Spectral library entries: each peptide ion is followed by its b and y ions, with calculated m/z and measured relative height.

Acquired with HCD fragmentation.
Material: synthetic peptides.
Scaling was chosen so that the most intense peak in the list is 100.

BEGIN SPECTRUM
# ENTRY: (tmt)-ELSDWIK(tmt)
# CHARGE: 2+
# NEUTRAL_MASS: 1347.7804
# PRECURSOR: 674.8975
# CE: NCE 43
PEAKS
359.213 76 b1 | 376.276 74 y1 | 472.297 21 b2 | 489.360 24 y2 | 559.329 12 b3 | 674.356 100 b4 | 675.439 27 y3 | 790.466 5 y4 | 860.435 18 b5 | 877.498 8 y5 |
973.519 6 b6 | 990.582 5 y6
END SPECTRUM

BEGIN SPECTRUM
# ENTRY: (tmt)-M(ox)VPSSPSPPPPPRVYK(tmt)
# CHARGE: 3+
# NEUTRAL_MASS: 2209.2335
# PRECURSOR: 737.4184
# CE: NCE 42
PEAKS
376.276 29 y1 | 377.206 99 b1 | 446.284 3 y5²⁺ | 476.274 41 b2 | 494.811 11 y6²⁺ | 539.339 19 y2 | 543.337 42 y7²⁺ | 591.863 62 y8²⁺ | 638.407 15 y3 | 640.390 100 y9²⁺ |
660.359 7 b4 | 683.906 9 y10²⁺ | 732.432 29 y11²⁺ | 747.391 16 b5 | 775.948 13 y12²⁺ | 819.464 8 y13²⁺ | 867.991 36 y14²⁺ | 891.561 7 y5 | 917.525 3 y15²⁺ | 931.476 7 b7 |
988.614 18 y6 | 1085.667 39 y7 | 1182.720 41 y8 | 1279.772 30 y9 | 1366.804 9 y10 | 1463.857 10 y11 | 1550.889 3 y12 | 1637.921 2 y13 | 1734.974 2 y14
END SPECTRUM

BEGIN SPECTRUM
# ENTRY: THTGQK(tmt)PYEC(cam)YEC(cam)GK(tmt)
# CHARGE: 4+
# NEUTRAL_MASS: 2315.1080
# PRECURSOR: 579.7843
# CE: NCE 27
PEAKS
217.152 3 y2²⁺ | 239.114 15 b2 | 297.168 32 y3²⁺ | 327.189 2 b7³⁺ | 340.162 4 b3 | 361.689 3 y4²⁺ | 376.276 23 y1 | 397.183 1 b4 | 424.558 4 b9³⁺ | 433.297 89 y2 |
441.753 61 b6²⁺ | 443.221 2 y5²⁺ | 477.901 8 b10³⁺ | 490.280 3 b7²⁺ | 525.242 3 b5 | 532.256 6 b11³⁺ | 571.811 17 b8²⁺ | 575.270 17 b12³⁺ | 593.328 100 y3 | 628.613 4 b13³⁺ |
636.333 36 b9²⁺ | 716.348 48 b10²⁺ | 722.370 24 y4 | 797.880 22 b11²⁺ | 862.401 22 b12²⁺ | 882.500 3 b6 | 885.434 3 y5
END SPECTRUM

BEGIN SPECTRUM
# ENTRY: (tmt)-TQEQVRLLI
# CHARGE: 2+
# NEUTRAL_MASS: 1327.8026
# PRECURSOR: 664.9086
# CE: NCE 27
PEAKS
245.186 6 y2 | 331.218 14 b1 | 459.276 5 b2 | 486.277 37 b6²⁺ | 514.371 7 y4 | 542.819 18 b7²⁺ | 588.319 22 b3 | 599.361 100 b8²⁺ | 716.378 12 b4 | 741.498 19 y6 |
815.446 7 b5 | 870.541 5 y7 | 998.599 9 y8
END SPECTRUM

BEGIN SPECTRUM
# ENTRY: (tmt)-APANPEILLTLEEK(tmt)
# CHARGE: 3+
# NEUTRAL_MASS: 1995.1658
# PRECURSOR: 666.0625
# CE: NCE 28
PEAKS
374.226 3 y4²⁺ | 376.276 53 y1 | 481.292 3 y6²⁺ | 505.318 64 y2 | 583.340 35 b4 | 634.361 100 y3 | 747.445 48 y4 | 809.435 47 b6 | 848.493 74 y5 | 922.520 39 b7 |
961.577 18 y6 | 1035.604 14 b8 | 1074.661 8 y7 | 1148.688 5 b9
END SPECTRUM

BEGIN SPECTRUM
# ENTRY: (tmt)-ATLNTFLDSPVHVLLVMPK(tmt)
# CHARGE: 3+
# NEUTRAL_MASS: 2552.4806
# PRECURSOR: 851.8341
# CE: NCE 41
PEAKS
301.207 12 b1 | 376.276 24 y1 | 402.255 7 b2 | 473.328 100 y2 | 515.339 9 b3 | 604.369 28 y3 | 629.382 17 b4 | 703.437 17 y4 | 730.430 25 b5 | 763.414 17 b12²⁺ |
812.948 5 b13²⁺ | 816.521 11 y5 | 869.490 3 b14²⁺ | 877.498 29 b6 | 929.606 11 y6 | 990.582 12 b7 | 1028.674 4 y7 | 1105.609 34 b8 | 1192.641 25 b9 | 1289.694 4 b10 |
1388.762 20 b11
END SPECTRUM

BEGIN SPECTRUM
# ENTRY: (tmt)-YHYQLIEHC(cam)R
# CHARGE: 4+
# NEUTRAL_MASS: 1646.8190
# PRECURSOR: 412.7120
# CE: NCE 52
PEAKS
175.119 62 y1 | 236.608 13 y3²⁺ | 265.650 23 b2²⁺ | 301.129 9 y4²⁺ | 335.150 46 y2 | 347.182 3 b3²⁺ | 393.234 100 b1 | 472.209 17 y3 | 530.292 72 b2 | 601.251 8 y4 |
693.356 7 b3 | 714.335 4 y5 | 821.414 1 b4 | 827.419 1 y6
END SPECTRUM

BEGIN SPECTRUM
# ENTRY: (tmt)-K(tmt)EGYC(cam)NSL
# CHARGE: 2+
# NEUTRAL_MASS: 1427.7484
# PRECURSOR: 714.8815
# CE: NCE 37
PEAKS
132.102 5 y1 | 219.134 13 y2 | 333.177 3 y3 | 468.781 30 b4²⁺ | 493.208 2 y4 | 548.797 58 b5²⁺ | 587.428 16 b1 | 605.818 100 b6²⁺ | 649.334 38 b7²⁺ | 716.471 8 b2 |
773.492 9 b3 | 936.555 11 b4 | 1096.586 4 b5 | 1210.629 4 b6
END SPECTRUM

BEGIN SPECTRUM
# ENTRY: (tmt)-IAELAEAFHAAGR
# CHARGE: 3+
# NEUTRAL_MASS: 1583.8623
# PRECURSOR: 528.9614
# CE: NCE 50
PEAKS
175.119 21 y1 | 232.140 6 y2 | 256.140 15 y5²⁺ | 303.178 19 y3 | 343.254 35 b1 | 374.215 52 y4 | 414.291 40 b2 | 511.274 19 y5 | 543.334 100 b3 | 656.418 41 b4 |
658.342 5 y6 | 727.455 20 b5 | 729.379 5 y7 | 856.498 11 b6 | 858.422 2 y8 | 927.535 2 b7 | 929.459 1 y9
END SPECTRUM

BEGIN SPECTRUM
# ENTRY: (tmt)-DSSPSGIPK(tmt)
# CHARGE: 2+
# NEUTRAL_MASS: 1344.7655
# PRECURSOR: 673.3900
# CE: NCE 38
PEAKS
345.197 19 b1 | 376.276 7 y1 | 432.229 12 b2 | 473.328 100 y2 | 519.261 25 b3 | 586.413 2 y3 | 643.434 4 y4 | 703.346 4 b5 | 730.466 3 y5 | 760.367 25 b6 |
827.519 16 y6 | 873.452 31 b7 | 914.551 3 y7 | 1001.583 6 y8
END SPECTRUM

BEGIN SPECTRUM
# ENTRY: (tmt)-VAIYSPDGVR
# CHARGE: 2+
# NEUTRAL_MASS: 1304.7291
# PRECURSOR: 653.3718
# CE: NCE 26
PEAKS
175.119 20 y1 | 329.239 31 b1 | 331.209 100 y3 | 400.276 16 b2 | 513.360 15 b3 | 630.321 8 y6 | 676.423 12 b4 | 763.455 19 b5 | 793.384 17 y7 | 906.468 10 y8 |
975.535 88 b7 | 977.505 43 y9 | 1032.556 5 b8 | 1131.625 14 b9
END SPECTRUM

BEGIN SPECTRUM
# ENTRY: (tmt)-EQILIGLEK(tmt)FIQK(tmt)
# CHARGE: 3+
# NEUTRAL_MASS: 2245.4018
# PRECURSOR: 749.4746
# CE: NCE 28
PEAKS
359.213 39 b1 | 376.276 51 y1 | 487.271 25 b2 | 504.334 43 y2 | 561.376 72 y5²⁺ | 600.355 36 b3 | 617.418 32 y3 | 625.897 21 y6²⁺ | 682.439 15 y7²⁺ | 710.950 100 y8²⁺ |
713.440 43 b4 | 741.968 62 b9²⁺ | 764.487 37 y4 | 767.492 45 y9²⁺ | 815.503 54 b10²⁺ | 824.034 55 y10²⁺ | 826.524 41 b5 | 872.045 49 b11²⁺ | 880.576 30 y11²⁺ | 883.545 17 b6 |
936.074 46 b12²⁺ | 944.605 52 y12²⁺ | 996.629 13 b7 | 1121.745 6 y5 | 1125.672 21 b8 | 1250.787 4 y6 | 1420.893 6 y8
END SPECTRUM

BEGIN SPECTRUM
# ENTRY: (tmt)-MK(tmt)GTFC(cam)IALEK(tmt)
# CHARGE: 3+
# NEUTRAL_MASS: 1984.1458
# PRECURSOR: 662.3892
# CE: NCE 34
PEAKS
309.705 2 y3²⁺ | 359.738 4 b2²⁺ | 361.211 4 b1 | 376.276 33 y1 | 388.249 4 b3²⁺ | 438.772 13 b4²⁺ | 505.318 42 y2 | 512.307 21 b5²⁺ | 592.322 100 b6²⁺ | 618.402 43 y3 |
648.864 66 b7²⁺ | 684.383 85 b8²⁺ | 689.440 64 y4 | 740.925 21 b9²⁺ | 802.524 15 y5 | 805.446 15 b10²⁺ | 812.978 5 y10²⁺ | 876.538 2 b4 | 962.554 9 y6 | 1023.606 2 b5 |
1109.623 4 y7 | 1183.637 3 b6 | 1296.721 2 b7
END SPECTRUM